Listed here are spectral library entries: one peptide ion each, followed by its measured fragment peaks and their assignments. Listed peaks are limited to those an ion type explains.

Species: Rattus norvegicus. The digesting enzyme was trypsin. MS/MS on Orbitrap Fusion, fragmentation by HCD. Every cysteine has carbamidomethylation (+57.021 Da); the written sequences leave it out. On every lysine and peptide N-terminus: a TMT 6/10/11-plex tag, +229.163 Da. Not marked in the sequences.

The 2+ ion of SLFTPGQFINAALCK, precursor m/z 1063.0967
120.081	10	immonium F
230.170	100	intact tag
238.118	9	internal TPG-H2O
256.129	8	internal TPG
257.125	5	internal NAA
283.140	20	internal PGQ
289.207	8	a1
317.202	43	b1
376.277	19	y1
402.292	20	a2
430.209	9	internal PGQF
430.287	39	b2
536.308	18	y2
549.360	11	a3
577.355	25	b3
649.392	7	y3
678.403	18	b4
905.513	6	y6
960.542	5	b7
Est. probability: 99%

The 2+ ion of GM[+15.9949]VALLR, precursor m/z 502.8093
158.092	11	y1-NH3
175.119	49	y1
230.170	37	intact tag
259.197	3	a1
271.176	13	y2-NH3
287.192	9	b1
288.203	4	y2
370.229	12	b2-CH4SO
384.261	4	y3-NH3
434.227	5	b2
455.297	2	y4-NH3
469.297	30	b3-CH4SO
470.811	100	prec-CH4SO²⁺
472.324	8	y4
505.301	3	a3
533.296	7	b3
540.335	67	b4-CH4SO
554.366	5	y5-NH3
571.392	11	y5
604.333	8	b4
653.418	30	b5-CH4SO
766.503	4	b6-CH4SO
Est. probability: 99%

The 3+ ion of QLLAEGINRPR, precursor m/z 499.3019
158.092	18	y1-NH3
175.119	63	y1
230.170	55	intact tag
255.145	17	y2-NH3
272.172	31	y2
330.234	18	a1
356.715	38	y6²⁺
358.229	92	b1
411.246	7	y3-NH3
443.318	15	a2
456.754	7	y8²⁺
471.313	100	b2
513.296	8	y9²⁺
525.289	40	y4-NH3
542.315	8	y4
569.838	14	y10²⁺
584.397	58	b3
638.373	7	y5-NH3
655.434	34	b4
695.395	34	y6-NH3
712.421	13	y6
784.477	14	b5
824.438	19	y7-NH3
841.498	16	b6
895.474	29	y8-NH3
912.500	12	y8
1008.557	11	y9-NH3
1121.642	10	y10-NH3
Est. probability: 99%

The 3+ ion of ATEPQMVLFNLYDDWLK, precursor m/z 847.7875
120.081	36	immonium F
136.076	17	immonium Y
159.092	11	immonium W
226.118	21	internal PQ
230.170	48	intact tag
262.118	8	internal FN
301.207	4	b1
375.203	6	internal LFN
376.276	65	y1
394.124	5	internal YDD
402.255	11	b2
489.361	27	y2
503.303	5	a3
531.298	60	b3
628.353	5	b4
675.441	20	y3
728.415	11	a5
756.410	100	b5
790.467	10	y4
859.455	11	a6
887.450	50	b6
905.494	13	y5
958.529	7	a7
986.519	28	b7
1068.556	15	y6
1099.604	9	b8
Est. probability: 99%